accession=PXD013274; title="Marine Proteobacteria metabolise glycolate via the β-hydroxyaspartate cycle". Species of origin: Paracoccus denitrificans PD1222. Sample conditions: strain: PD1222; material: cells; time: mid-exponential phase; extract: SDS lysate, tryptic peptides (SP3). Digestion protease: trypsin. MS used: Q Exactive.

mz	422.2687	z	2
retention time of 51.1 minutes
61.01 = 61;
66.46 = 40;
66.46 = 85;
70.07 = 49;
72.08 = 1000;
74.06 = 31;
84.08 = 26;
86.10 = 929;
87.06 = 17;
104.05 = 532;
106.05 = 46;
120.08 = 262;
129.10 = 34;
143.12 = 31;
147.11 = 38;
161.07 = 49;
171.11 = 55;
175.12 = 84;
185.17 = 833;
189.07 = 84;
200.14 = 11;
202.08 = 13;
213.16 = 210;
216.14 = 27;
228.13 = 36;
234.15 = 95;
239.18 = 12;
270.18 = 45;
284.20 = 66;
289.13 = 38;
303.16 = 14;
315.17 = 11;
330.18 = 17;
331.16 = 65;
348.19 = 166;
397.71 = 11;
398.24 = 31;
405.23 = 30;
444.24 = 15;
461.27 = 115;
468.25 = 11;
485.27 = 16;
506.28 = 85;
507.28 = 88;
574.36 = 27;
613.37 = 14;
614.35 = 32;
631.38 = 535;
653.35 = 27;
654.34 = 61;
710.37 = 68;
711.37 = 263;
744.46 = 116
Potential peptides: {"VLGLLNSK": "99%"}
Mods: none
Formula: C38H70N10O11
Calculated monoisotopic mass: 842.5226 Da
Matched intensity: 69%
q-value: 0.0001
Protein: Septum site-determining protein MinD (Pden_4712, A1BB79)
Location: 127-134
Protein's organism: Paracoccus denitrificans
Observed mass: 842.523 Da
Explained peaks: V immonium (72.08), L/I immonium (86.10), a(2) (185.17), y(6) (631.38), b(2) (213.16), y(3) (348.19), y(7) (744.46), y(4) (461.27), y(2) (234.15), internal LGL (284.20), y(3)-NH3 (331.16), internal LG (171.11), b(3) (270.18), y(1) (147.11), internal LN (228.13), y(1)-H2O (129.10), y(6)-NH3 (614.35), internal LG-CO (143.12), internal GLLN (398.24), y(2)-H2O (216.14), y(5) (574.36), K-NH3 immonium (84.08), N immonium (87.06), y(3)-H2O (330.18), y(4)-NH3 (444.24), y(6)-H2O (613.37), internal NS (202.08), internal LN-CO (200.14), internal LNS (315.17)
Probably co-isolated: MGFTVMR/2 at m/z 421.21, with y(1) (175.12), b(2) (189.07), y(3) (405.23), y(4) (506.28), y(5) (653.35), y(6) (710.37)